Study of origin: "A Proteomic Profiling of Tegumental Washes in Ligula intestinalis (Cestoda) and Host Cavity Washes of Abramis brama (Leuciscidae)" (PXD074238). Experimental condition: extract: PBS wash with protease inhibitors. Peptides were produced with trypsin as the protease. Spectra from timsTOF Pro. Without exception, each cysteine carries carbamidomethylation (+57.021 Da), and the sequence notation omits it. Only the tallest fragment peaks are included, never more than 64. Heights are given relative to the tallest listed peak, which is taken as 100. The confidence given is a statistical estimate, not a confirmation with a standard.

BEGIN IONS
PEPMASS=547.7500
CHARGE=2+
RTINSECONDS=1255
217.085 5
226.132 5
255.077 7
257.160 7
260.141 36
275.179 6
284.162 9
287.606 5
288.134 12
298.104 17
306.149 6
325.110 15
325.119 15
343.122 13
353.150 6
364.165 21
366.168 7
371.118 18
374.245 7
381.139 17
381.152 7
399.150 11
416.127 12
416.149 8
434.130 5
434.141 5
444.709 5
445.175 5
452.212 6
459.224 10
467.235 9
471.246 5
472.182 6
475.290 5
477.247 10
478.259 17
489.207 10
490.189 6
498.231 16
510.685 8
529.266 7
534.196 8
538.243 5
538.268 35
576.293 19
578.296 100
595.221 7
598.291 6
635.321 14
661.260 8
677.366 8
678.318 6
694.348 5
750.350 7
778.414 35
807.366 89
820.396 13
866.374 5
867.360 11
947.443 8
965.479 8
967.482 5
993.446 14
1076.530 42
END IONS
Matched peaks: {"y2-H2O": 257.160, "a2": 260.141, "b2": 288.134, "y3": 374.245, "y4": 475.290, "y5": 635.321, "y6": 750.350, "y7": 807.366, "y8": 993.446}
Likeliest peptide: TWGDCTVQK
How sure: 99%
Formula: C46H71N13O16S; Calculated monoisotopic mass: 1093.4862 Da; Error: -0.7 ppm; Measured neutral mass: 1093.485 Da; Stretches of unproven order: V7-K9